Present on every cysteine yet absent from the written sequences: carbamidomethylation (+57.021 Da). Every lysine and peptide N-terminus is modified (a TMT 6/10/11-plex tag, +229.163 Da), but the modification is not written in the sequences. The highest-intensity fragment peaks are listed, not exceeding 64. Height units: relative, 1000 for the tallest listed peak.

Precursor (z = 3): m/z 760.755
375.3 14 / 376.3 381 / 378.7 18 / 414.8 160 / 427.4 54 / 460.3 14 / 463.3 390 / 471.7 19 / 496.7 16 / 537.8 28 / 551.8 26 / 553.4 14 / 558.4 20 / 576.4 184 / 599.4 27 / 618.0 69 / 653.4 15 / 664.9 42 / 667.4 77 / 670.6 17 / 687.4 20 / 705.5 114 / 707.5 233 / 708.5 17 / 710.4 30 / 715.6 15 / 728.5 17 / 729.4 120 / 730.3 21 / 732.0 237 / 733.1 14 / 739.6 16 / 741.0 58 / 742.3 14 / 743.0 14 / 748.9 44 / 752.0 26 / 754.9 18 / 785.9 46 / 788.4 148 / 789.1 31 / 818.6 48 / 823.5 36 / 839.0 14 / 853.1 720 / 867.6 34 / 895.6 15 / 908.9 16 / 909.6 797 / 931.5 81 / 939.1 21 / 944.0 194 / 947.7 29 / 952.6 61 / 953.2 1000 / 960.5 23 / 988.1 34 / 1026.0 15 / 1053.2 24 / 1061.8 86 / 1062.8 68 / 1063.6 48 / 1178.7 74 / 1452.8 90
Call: HPEAAQEIEVELELSK (0.99)
Mods: only the fixed ones
Elemental formula: C95[13C]8H168N22[15N]2O33
Monoisotopic mass: 2279.2415 Da
Share of listed intensity explained: 73%
Bond coverage: 7 of 15
Residues whose order the peaks leave open: H1-E9
Peak annotations: 376.3 (y1 +K), 463.3 (y2 +S), 576.4 (y3 +L), 705.5 (y4 +E), 818.6 (y5 +L), 947.7 (y6 +E), 618.0 (b9^2+), 667.4 (b10^2+ +V), 732.0 (b11^2+ +E), 788.4 (b12^2+ +L), 853.1 (b13^2+ +E), 909.6 (b14^2+ +L), 953.2 (b15^2+ +S), 944.0 (b15-H2O^2+), 707.5 (a5)

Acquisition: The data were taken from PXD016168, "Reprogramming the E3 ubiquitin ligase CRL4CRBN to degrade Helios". The sample is from Homo sapiens. Recorded for this sample: run type: fraction series; strain: Jurkat; material: cells; health: T-cell acute lymphoblastic leukemia cell line; time: 4 hours; tmt channels: vehicle (DMSO) x3, ALV1 1 µM, ALV2 1 µM; fraction: 13. Enzyme: trypsin. Note that the data were acquired on Orbitrap Fusion Lumos with CID fragmentation. MS2 resolution: low (0.5 m/z tolerance).